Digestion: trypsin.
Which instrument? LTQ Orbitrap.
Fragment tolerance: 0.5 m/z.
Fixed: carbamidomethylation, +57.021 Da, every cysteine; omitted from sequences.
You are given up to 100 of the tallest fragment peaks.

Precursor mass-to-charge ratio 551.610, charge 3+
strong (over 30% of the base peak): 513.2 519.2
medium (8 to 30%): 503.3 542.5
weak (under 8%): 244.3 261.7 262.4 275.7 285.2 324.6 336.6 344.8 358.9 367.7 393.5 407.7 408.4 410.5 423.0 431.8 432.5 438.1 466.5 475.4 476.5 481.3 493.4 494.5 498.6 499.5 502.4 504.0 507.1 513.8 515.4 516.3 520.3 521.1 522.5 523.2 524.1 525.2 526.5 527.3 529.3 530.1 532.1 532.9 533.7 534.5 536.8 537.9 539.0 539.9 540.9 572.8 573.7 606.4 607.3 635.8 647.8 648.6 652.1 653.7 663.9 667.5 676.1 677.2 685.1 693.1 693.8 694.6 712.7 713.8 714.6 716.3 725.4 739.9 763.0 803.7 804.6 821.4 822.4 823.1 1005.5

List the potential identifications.
RKPVS[Phospho]PSQSPTGFGK
Match confidence: 0.99

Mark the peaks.
b5-98^2 275.7, b8-98^2 431.8, b9-98^2 475.4, y10^2 503.3, p-98^3 519.2, b10^2 572.8, y6 606.4, y6 iso1 607.3, b13^2 725.4, y8 821.4

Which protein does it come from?
Protein IQ-DOMAIN 21 (IQD21, Q9ASW3), residues 450 to 464 (shared; other genes: 1).

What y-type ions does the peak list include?
y6, y8 and y10.

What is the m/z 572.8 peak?
The ion observed at m/z 572.8 is b10^2. It represents the first 10 residues (RKPVSPSQSP), charge 2+.

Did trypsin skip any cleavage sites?
Missed cleavages: 1; C-terminal to R1.